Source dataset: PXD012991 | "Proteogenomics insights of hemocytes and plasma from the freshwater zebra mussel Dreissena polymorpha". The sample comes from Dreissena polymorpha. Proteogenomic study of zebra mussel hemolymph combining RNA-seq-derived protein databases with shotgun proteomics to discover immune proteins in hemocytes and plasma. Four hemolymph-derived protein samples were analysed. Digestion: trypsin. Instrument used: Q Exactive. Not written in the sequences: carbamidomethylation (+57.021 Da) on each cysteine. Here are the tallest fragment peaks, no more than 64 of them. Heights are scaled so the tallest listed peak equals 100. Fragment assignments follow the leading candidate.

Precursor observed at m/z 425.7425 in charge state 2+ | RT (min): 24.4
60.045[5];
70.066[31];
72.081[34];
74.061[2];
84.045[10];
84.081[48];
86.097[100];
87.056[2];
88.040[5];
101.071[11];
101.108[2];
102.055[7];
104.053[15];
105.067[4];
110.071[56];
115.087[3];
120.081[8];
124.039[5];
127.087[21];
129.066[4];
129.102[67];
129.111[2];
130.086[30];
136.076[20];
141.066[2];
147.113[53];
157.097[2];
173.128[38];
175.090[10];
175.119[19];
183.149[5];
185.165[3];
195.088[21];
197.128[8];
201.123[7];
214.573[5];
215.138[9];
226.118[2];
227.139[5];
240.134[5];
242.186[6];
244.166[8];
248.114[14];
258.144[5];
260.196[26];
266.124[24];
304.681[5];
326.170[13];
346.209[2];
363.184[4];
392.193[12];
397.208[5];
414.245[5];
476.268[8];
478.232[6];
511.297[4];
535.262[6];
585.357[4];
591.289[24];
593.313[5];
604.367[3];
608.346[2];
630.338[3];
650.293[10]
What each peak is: {"y1 +K": 147.11, "y2 +I": 260.20, "y5 +PLD": 585.36, "b2 +HG": 195.09, "b3 +A": 266.12, "b4 +P": 363.18, "b5 +L": 476.27, "b6 +D": 591.29, "y1-H2O": 129.10, "y1-NH3": 130.09, "y2-H2O": 242.19, "b3-H2O": 248.11, "int. GA-CO": 101.07, "int. GA": 129.07, "int. GAP": 226.12, "int. PLD": 326.17, "int. APLD": 397.21, "imm. P": 70.07, "imm. K-NH3": 84.08, "imm. L/I": 86.10, "imm. D": 88.04, "imm. K": 101.11, "imm. H": 110.07}
Top hit: HGAPLDIK, 0.99
Mods: none
Elemental formula: C38H63N11O11
Calculated monoisotopic mass: 849.4709 Da
Error: -0.5 ppm
Share of listed intensity explained: 63%
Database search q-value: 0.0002
Protein match: Novel STAND NTPase 3 domain-containing protein (DPMN_129878, A0A9D4K0Y2)
Organism: Dreissena polymorpha
Measured neutral mass: 849.470 Da
Residues the ladder does not order: H1-G2